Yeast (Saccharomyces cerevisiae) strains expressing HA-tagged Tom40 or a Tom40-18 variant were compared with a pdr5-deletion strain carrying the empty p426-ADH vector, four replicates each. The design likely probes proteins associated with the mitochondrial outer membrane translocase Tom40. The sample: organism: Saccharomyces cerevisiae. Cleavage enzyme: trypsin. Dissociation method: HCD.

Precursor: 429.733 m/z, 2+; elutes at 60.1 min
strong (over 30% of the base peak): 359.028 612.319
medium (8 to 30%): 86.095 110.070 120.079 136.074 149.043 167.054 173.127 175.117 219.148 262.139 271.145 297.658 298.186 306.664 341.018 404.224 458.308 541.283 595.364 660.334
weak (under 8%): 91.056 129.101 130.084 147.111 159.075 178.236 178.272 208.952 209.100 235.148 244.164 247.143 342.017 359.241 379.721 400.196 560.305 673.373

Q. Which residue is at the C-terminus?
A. Arginine, symbol R.

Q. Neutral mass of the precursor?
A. The m/z less the proton mass (1.00728), all multiplied by 2, is 857.451 Da.

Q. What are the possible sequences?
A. FVAHTAGR
Match probability: 95%

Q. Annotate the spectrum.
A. Imm-H at 110.070, Imm-F at 120.079, y1 at 175.117, a2 at 219.148, b2 at 247.143, y5-H2O++ at 262.139, y5++ at 271.145, y6-H2O++ at 297.658, y6++ at 306.664, y4 at 404.224, y5 at 541.283, y6 at 612.319

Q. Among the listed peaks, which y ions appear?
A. y1, y4, y5 and y6.